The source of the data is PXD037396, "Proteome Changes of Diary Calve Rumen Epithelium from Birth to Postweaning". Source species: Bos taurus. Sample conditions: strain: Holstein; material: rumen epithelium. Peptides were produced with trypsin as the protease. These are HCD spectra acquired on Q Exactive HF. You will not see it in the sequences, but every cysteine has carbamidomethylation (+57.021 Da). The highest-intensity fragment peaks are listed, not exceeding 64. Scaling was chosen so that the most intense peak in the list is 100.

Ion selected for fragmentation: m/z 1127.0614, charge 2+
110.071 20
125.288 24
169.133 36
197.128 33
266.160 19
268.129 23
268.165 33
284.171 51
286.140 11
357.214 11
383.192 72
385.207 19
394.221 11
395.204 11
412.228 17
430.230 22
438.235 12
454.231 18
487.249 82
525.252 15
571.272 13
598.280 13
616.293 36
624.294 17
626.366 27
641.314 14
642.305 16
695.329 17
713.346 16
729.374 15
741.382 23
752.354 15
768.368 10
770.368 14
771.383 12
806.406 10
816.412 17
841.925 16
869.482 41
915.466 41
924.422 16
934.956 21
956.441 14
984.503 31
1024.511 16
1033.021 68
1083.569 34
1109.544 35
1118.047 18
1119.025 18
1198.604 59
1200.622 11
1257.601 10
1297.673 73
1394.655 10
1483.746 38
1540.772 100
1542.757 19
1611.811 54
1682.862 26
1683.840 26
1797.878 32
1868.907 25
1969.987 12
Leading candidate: TSPVADAAGWVDVDKDTLQHK
Estimated probability: 99%
Runners-up: n/a
Theoretical neutral mass: 2252.1073 Da | Precursor mass error: +0.4 ppm | Cleavages seen: 17 of 20 | Order taken from the database: T1-S2, T17-L18, H20-K21
Peak assignments:
* 110.071 = imm H
* 169.133 = int(PV-28)
* 197.128 = int(PV)
* 266.160 = y2-18
* 268.129 = b3-18
* 268.165 = int(PVA)
* 284.171 = y2
* 286.140 = b3
* 357.214 = a4
* 383.192 = int(PVAD)
* 385.207 = b4
* 394.221 = y3-18
* 395.204 = y3-17
* 412.228 = y3
* 438.235 = b5-18
* 454.231 = int(PVADA)
* 571.272 = b6
* 624.294 = b7-18
* 626.366 = y5
* 642.305 = b7
* 695.329 = b8-18
* 713.346 = b8
* 741.382 = y6
* 752.354 = b9-18
* 770.368 = b9
* 806.406 = y14^2
* 841.925 = y15^2
* 869.482 = y7
* 934.956 = y17^2
* 956.441 = b10
* 984.503 = y8
* 1024.511 = y19-17^2
* 1033.021 = y19^2
* 1083.569 = y9
* 1118.047 = prec-18^2
* 1198.604 = y10
* 1297.673 = y11
* 1483.746 = y12
* 1540.772 = y13
* 1611.811 = y14
* 1682.862 = y15
* 1797.878 = y16
* 1868.907 = y17